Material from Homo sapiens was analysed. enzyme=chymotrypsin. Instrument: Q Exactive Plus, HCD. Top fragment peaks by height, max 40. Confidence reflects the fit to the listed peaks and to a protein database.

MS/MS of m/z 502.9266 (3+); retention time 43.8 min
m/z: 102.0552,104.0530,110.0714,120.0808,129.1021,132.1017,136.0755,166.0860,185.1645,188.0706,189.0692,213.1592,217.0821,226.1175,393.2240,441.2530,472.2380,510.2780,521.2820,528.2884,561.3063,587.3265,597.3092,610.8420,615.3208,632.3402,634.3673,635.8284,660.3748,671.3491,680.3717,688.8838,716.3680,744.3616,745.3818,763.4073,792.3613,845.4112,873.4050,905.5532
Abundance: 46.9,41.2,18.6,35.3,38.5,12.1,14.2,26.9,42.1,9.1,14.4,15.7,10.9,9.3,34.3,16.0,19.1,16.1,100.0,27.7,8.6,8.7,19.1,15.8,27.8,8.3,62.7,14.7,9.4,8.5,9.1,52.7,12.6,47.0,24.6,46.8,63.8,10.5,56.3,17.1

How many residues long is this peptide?
Number of residues: 13.

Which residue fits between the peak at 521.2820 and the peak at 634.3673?
The gap amounts to 113.0853; the matching residue is leucine or isoleucine (L/I) at residue mass 113.0841.

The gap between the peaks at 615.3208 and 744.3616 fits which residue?
The match is glutamate (E): gap 129.0408, residue mass 129.0426.

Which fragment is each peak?
102.0552 → imm E
120.0808 → b2-NH3^2
166.0860 → y1
217.0821 → internal SE
393.2240 → y3
441.2530 → b4
510.2780 → b5-H2O
521.2820 → y4
528.2884 → b5
587.3265 → a6
597.3092 → b6-H2O
615.3208 → b6
634.3673 → y5
635.8284 → b11^2
671.3491 → b12^2
716.3680 → a7
744.3616 → b7
763.4073 → y6
845.4112 → a8
873.4050 → b8

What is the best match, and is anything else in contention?
VRNASSEEIQRAF
Conf.: 99%